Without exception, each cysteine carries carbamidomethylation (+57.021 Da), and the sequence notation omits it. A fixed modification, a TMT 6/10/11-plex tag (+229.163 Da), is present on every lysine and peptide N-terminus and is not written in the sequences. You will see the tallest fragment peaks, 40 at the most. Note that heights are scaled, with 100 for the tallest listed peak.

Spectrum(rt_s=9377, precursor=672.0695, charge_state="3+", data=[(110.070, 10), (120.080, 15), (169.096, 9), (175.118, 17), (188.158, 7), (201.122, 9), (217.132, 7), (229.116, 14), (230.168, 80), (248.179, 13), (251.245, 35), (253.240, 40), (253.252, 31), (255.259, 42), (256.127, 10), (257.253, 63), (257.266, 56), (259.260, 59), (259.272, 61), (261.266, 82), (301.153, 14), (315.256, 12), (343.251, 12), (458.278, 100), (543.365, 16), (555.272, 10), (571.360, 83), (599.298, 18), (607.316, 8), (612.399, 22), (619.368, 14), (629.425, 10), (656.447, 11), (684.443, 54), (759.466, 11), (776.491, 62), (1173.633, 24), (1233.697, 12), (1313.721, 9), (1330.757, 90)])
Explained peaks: y1 at 175.12; y3 at 629.43; y4 at 776.49; y9 at 1233.70; y10 at 1330.76; b1 at 343.25; b2 at 458.28; b3 at 571.36; b4 at 684.44; y3-NH3 at 612.40; y4-NH3 at 759.47; y10-NH3 at 1313.72; a1 at 315.26; a3 at 543.37; a4 at 656.45; internal PA at 169.10; internal DL-CO at 201.12; internal DL at 229.12; internal PAS at 256.13; internal PASALD at 555.27; immonium F at 120.08; whole tag at 230.17
Best hit: LDLIPASALDFPKR
P(correct): 99%
Other contenders: none close
Modified residues: only the fixed ones; Chemical formula: C88[13C]8H158N20[15N]2O24; Monoisotopic mass: 2013.2028 Da; Matched intensity: 53%; Backbone bonds with an ion: 8 of 13; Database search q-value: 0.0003; From protein: Methyltransferase type 11 domain-containing protein (MGAL_10B049670, A0A8B6H7Z8); Order not shown by the fragments: A6-D10, P12-K13

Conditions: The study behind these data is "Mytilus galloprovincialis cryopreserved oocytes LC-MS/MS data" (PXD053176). The sample was sourced from Mytilus galloprovincialis. Recorded for this sample: material: oocytes; multiplexed conditions: seawater control, DMSO 1.5 M, ethylene glycol 1.5 M, each cryoprotectant with flash freezing or monitored slow freezing; fraction: 7. Cleaved with trypsin. Instrument used: LTQ Orbitrap Elite.